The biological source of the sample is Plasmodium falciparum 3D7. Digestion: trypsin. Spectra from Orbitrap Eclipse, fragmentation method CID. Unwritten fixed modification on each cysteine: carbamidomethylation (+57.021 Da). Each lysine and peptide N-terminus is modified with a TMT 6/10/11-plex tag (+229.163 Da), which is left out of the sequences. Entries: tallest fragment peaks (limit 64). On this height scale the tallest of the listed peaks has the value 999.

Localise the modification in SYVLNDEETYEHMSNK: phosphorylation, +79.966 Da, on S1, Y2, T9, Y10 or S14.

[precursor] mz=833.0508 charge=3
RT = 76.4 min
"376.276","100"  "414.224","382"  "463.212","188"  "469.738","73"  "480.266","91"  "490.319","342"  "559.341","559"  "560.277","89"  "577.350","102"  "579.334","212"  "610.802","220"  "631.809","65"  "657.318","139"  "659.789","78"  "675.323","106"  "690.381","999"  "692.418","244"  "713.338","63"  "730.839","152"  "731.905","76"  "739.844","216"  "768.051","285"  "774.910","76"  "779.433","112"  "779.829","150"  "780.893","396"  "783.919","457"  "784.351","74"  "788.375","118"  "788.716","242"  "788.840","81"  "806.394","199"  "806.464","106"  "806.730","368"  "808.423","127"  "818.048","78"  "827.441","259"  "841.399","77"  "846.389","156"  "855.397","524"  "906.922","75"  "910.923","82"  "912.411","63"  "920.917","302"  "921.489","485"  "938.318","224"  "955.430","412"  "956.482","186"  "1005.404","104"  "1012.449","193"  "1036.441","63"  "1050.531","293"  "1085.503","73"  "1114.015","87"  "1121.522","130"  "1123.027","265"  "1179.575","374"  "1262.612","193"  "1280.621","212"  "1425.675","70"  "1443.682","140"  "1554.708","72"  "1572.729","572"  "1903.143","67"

Assigned site S14: SYVLNDEETYEHMS[Phospho]NK. Compatible with b12++ at 855.397, b13++ at 920.917 and b11 at 1572.729: S14. Not compatible: Y10. S14, not T9, is consistent with b12++ at 855.397, b13++ at 920.917 and b11 at 1572.729. b12++ at 855.397, b6 at 921.489 and b11 at 1572.729 can be explained by S14 but not by Y2.

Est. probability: 0.99
Fragment ions: 376.276 y1; 414.224 y5-H3PO4++; 463.212 y5++; 480.266 b2; 490.319 y2; 559.341 y3-H3PO4; 560.277 y7-H3PO4++; 579.334 b3; 610.802 y8-H3PO4++; 657.318 y3; 659.789 y8++; 675.323 y9-H3PO4++; 690.381 y4-H3PO4; 692.418 b4; 739.844 y10-H3PO4++; 779.829 y10-H2O++; 788.840 y10++; 806.464 b5; 827.441 y5-H3PO4; 846.389 b12-H2O++; 855.397 b12++; 910.923 y13-H3PO4++; 912.411 b13-NH3++; 920.917 b13++; 921.489 b6; 955.430 b14-H3PO4++; 956.482 y6-H3PO4; 1012.449 b15-H3PO4++; 1036.441 y6-H2O; 1050.531 b7; 1179.575 b8; 1262.612 b9-H2O; 1280.621 b9; 1425.675 b10-H2O; 1443.682 b10; 1554.708 b11-H2O; 1572.729 b11